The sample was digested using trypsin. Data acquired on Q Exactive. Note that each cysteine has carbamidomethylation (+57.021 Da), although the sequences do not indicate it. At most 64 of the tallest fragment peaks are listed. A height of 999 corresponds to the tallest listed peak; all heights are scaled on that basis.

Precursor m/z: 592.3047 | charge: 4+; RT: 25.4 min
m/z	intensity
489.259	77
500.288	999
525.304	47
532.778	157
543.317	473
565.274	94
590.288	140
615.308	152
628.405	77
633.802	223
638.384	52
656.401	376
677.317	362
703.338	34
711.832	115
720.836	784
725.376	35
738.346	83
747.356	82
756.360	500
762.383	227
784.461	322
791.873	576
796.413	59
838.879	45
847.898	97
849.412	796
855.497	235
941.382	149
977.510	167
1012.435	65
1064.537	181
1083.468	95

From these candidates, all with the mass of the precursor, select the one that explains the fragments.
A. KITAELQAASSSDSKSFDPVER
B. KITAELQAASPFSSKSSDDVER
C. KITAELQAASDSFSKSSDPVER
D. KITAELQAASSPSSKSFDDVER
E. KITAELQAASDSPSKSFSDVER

Candidate A.

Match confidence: 99%
Peaks accounted for: y4 at 500.288; y7 at 849.412; y13^2 at 720.836; y15^2 at 791.873; y14^2 at 756.360; b5 at 543.317; b6 at 656.401; y12^2 at 677.317; b7 at 784.461; b8 at 855.497; y6 at 762.383; y11^2 at 633.802; y9 at 1064.537; y8 at 977.510; y9^2 at 532.778; y5 at 615.308; y10^2 at 590.288; y13-H2O^2 at 711.832; y14-H2O^2 at 747.356; a6 at 628.405; y8^2 at 489.259; b6-H2O at 638.384; b5-H2O at 525.304